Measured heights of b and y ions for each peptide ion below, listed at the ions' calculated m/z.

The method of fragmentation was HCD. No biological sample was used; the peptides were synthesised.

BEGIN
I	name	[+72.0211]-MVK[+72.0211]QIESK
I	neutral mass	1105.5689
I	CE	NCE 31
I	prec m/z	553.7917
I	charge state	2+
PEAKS
147.1128  43 "y1"
204.0689  37 "b1"
234.1448  77 "y2"
303.1373  31 "b2"
363.1874  36 "y3"
372.7017  1 "b5 2+"
402.7267  20 "y6 2+"
452.2609  24 "y7 2+"
476.2715  51 "y4"
503.2534  26 "b3"
604.3301  52 "y5"
631.3120  2 "b4"
744.3961  3 "b5"
804.4462  100 "y6"
903.5146  57 "y7"
960.4706  1 "b7"
END

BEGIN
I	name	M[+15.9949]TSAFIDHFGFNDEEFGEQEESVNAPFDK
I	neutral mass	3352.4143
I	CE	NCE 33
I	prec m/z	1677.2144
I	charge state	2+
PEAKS
262.1397  25 "y2"
506.2609  100 "y4"
577.2980  16 "y5"
691.3409  17 "y6"
END

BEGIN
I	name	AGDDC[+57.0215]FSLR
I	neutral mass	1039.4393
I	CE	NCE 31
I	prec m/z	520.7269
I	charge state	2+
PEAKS
129.0659  73 "b2"
175.1190  59 "y1"
244.0928  41 "b3"
288.2030  13 "y2"
341.6707  16 "y5 2+"
359.1198  27 "b4"
375.2350  78 "y3"
399.1842  5 "y6 2+"
456.6976  2 "y7 2+"
485.2084  6 "y8 2+"
519.1504  5 "b5"
522.3035  100 "y4"
666.2188  1 "b6"
682.3341  96 "y5"
753.2509  1 "b7"
797.3610  65 "y6"
912.3880  51 "y7"
969.4095  52 "y8"
END